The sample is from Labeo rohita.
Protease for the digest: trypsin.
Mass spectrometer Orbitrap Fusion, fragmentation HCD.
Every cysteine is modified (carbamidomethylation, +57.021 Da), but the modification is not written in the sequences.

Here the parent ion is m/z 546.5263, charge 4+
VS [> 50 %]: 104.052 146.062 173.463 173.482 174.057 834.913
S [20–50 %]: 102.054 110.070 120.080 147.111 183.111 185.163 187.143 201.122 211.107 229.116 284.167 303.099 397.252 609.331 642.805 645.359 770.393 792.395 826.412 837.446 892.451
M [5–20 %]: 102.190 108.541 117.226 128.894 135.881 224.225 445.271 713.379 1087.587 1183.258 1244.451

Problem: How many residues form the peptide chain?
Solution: Number of residues: 18.

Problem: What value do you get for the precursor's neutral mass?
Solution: The value is 2182.076 Da, the product of (m/z − 1.00728) and 4.

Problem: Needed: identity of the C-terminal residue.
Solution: It is lysine (K).

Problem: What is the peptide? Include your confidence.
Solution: (+42.01)-MEVIEDSHLHLEVPDLHK
Confidence: 0.99

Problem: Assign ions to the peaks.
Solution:
mz,ion
102.054,imm. E
104.052,imm. M
110.070,imm. H
146.062,a1
147.111,y1
174.057,b1
201.122,internal-EV-CO
211.107,internal-EV-H2O
229.116,internal-EV
284.167,y2
303.099,b2
397.252,y3
609.331,y5
770.393,y13++
834.913,y14++
837.446,y7
1087.587,y9

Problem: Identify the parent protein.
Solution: Polymerase I and transcript release factor-like protein (ROHU_036229, A0A498N817), residues 1 to 18; number of other genes with the same peptide: 1.

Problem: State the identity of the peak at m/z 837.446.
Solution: The identity of the m/z 837.446 peak is y7: the last 7 residues (EVPDLHK), charge 1+.

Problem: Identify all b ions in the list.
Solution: b1 and b2.

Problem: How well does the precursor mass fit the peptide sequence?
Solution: The expected m/z is 546.5255, making the error +1.5 ppm.